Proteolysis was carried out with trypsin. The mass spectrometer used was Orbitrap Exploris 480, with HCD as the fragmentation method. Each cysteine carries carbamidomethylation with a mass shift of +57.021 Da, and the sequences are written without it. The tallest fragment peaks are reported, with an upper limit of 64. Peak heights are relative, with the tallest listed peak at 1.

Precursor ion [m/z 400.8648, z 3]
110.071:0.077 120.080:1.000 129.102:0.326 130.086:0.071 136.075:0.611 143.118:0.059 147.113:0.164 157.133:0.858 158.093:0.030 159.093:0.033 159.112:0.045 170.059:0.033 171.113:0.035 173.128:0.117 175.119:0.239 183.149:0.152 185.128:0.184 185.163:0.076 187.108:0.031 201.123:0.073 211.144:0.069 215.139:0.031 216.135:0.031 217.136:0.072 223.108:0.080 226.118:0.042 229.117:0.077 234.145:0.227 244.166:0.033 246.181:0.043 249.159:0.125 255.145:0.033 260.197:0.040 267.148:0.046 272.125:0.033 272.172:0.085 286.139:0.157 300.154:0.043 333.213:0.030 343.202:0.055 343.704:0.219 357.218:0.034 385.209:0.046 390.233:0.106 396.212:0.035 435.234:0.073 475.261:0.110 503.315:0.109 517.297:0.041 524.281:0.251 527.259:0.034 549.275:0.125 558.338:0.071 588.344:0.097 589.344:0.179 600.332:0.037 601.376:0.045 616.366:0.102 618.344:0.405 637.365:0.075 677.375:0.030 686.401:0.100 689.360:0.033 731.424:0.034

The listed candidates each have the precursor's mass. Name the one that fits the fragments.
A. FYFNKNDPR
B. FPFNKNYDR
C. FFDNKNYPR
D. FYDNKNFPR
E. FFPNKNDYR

Selected: C, FFDNKNYPR. For the b and y ions, the match counts are 3 for A, 2 for B, 7 for C, 4 for D and 2 for E.

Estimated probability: 0.99
Peak annotations: 175.119 y1 +R | 272.172 y2 +P | 435.234 y3 +Y | 549.275 y4 +N | 677.375 y5 +K | 396.212 y6++ +N | 527.259 y8++ +FD | 158.093 y1-NH3 | 255.145 y2-NH3 | 267.148 a2 | 120.080 immonium F | 136.075 immonium Y